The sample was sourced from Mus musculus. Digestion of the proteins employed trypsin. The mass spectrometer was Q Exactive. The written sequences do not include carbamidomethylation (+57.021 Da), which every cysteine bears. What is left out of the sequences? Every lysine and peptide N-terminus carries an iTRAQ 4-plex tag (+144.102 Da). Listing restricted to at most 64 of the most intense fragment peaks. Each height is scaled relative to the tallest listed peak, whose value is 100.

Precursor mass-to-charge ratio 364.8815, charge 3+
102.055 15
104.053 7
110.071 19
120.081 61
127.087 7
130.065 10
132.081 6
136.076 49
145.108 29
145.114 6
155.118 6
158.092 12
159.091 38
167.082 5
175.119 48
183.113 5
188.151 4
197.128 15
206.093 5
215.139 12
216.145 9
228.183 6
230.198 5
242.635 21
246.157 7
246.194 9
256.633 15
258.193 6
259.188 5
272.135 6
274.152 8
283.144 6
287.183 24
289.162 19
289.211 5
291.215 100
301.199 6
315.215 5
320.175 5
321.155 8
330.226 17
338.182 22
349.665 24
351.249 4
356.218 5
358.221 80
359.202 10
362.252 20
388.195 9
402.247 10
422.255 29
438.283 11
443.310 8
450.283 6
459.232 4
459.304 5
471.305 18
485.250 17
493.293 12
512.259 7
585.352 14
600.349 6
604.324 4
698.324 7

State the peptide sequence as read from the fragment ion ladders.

Neutral mass 1091.623 Da (precursor m/z 364.8815, 3+).

From a start of water plus a proton (19.018), the y ions read from the C-terminal end:
y1 291.215: +272.197 = K(+144.10)
y2 422.255: +131.040 = M
y3 493.293: +71.038 = A
Delta mass, final y ion to intact peptide (MH+): 599.34 = an unassigned stretch

Beginning at a proton (1.007), read the b ions from the N-terminus:
b1 216.145: +215.138 = A with the terminal +144.10
b2 287.183: +71.038 = A
b3 358.221: +71.038 = A
b4 471.305: +113.084 = L/I
b5 600.349: +129.044 = E
Step from the last b ion to MH+ less water: 474.27 = an unassigned stretch

The spectrum matches AAALEAMK, whose calculated mass is 1091.625 Da. Caveat: nothing in these steps tells L from I.

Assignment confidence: 99%
Fragment assignments:
- y1, 291.215
- y2, 422.255
- y3, 493.293
- b1, 216.145
- b2, 287.183
- b3, 358.221
- b4, 471.305
- b5, 600.349
- y4-18, 604.324
- a1, 188.151
- a2, 259.188
- a3, 330.226
- a4, 443.310
- immonium E, 102.055
- immonium M, 104.053
- whole tag, 145.108